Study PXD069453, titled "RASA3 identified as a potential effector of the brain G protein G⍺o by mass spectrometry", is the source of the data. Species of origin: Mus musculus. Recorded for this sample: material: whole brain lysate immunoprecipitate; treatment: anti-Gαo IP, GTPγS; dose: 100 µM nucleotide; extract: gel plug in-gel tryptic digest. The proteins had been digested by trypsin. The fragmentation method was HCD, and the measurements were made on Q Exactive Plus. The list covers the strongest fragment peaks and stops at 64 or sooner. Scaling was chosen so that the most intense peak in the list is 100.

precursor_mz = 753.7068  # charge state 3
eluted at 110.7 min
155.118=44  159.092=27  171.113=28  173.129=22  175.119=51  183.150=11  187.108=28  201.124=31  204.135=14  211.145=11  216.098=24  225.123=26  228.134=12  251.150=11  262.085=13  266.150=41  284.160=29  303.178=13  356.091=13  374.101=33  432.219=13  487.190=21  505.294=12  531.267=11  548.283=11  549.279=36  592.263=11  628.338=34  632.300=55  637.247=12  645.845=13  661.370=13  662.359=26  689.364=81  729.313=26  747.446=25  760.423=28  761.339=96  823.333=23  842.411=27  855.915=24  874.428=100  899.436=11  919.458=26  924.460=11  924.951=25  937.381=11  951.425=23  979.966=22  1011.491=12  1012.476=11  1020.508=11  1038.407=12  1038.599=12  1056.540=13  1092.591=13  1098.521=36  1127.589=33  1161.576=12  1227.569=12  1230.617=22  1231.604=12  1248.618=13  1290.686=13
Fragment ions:
y1	175.119
y3	303.178
y4	432.219
y6	632.300
y7	761.339
y8	874.428
y9	1011.491
y10	1098.521
y11	1227.569
y15^2	855.915
y16^2	924.460
b2	284.160
b4	549.279
b5	662.359
b7	919.458
b9	1161.576
b10	1248.618
y17-NH3^2	979.966
b2-H2O	266.150
b4-H2O	531.267
b10-H2O	1230.617
b10-NH3	1231.604
int(HI)	251.150
Peptide: (+42.01)-LQQHIQELESHLEAEEGAR
Confidence in the match: fair